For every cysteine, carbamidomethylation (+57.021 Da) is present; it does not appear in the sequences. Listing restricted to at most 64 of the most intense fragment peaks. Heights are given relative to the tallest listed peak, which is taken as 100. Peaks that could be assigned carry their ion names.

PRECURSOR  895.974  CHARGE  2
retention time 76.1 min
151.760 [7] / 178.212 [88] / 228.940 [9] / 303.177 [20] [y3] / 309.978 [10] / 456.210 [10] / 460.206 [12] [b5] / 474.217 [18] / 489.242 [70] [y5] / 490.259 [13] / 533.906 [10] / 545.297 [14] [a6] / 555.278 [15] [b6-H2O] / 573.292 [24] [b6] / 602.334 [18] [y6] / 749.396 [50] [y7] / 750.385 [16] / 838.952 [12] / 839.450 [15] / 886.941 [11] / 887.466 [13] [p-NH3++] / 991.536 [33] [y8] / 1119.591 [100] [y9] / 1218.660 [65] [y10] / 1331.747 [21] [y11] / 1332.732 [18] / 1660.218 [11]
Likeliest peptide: VSGSELVQK(gg)FIGEGAR
Assignment confidence: 0.99
Close rivals: none close
Modifications: a diglycine remnant of ubiquitin on K9; Theoretical neutral mass: 1789.9323 Da; Matched intensity: 65%; Cleavages seen: 8 of 15; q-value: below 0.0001; Species: Homo sapiens; Neutral mass: 1789.933 Da; Residues whose order the peaks leave open: V1-E5, G12-E13, G14-R16

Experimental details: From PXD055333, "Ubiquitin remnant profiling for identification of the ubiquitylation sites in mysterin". In terms of species, the sample is from Homo sapiens. The sample: strain: HEK293T; material: cells; genotype: mysterin RING finger mutant (H4014N) overexpression; extract: K-ε-GG ubiquitin remnant peptide enrichment. The enzyme used for digestion was trypsin. Instrument: Orbitrap Fusion Lumos, HCD.